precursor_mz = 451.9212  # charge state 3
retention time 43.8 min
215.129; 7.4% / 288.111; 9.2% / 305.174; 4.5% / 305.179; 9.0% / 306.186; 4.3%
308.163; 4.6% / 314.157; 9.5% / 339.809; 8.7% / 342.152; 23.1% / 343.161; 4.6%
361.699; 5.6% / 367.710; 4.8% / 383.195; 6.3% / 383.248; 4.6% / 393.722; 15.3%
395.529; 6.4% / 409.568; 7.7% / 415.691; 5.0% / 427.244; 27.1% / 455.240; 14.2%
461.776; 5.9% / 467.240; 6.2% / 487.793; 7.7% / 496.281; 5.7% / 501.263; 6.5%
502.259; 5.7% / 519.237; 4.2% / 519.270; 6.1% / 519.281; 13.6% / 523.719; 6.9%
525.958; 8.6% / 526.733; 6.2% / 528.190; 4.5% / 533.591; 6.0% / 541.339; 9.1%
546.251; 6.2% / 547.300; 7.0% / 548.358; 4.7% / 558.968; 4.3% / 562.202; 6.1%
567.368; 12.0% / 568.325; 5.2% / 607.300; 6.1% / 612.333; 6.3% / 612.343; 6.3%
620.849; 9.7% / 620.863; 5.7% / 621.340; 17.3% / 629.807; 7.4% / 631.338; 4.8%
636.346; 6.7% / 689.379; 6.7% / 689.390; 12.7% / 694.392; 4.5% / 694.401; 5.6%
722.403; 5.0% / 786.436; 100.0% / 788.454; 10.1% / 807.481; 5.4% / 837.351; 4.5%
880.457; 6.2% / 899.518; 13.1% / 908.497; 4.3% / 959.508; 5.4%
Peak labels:
305.179 → y3
519.281 → y5
689.379 → y7
786.436 → y8
393.722 → y8++
899.518 → y9
547.300 → y11++
620.849 → y12++
455.240 → b4
568.325 → b5
722.403 → b7
361.699 → b7++
501.263 → y5-H2O
502.259 → y5-NH3
612.333 → y12-NH3++
427.244 → a4
694.401 → a7
383.195 → internal PGID
What it could be: {"IFGHIPGIDVGTK": 0.99}
Chemical formula: C63H100N16O17; Explained intensity: 45%; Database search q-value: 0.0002; Observed mass: 1352.742 Da; Stretches of unproven order: G3-H4, D9-V10, G11-K13

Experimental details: The sample derives from Candidatus Lokiarchaeum ossiferum. Experimental condition: material: formaldehyde-crosslinked cell lysate; treatment: anti-Lokiactin antibody pull-down; extract: immunoprecipitation, on-bead digest. Proteolysis: trypsin. The instrument in this experiment was timsTOF HT.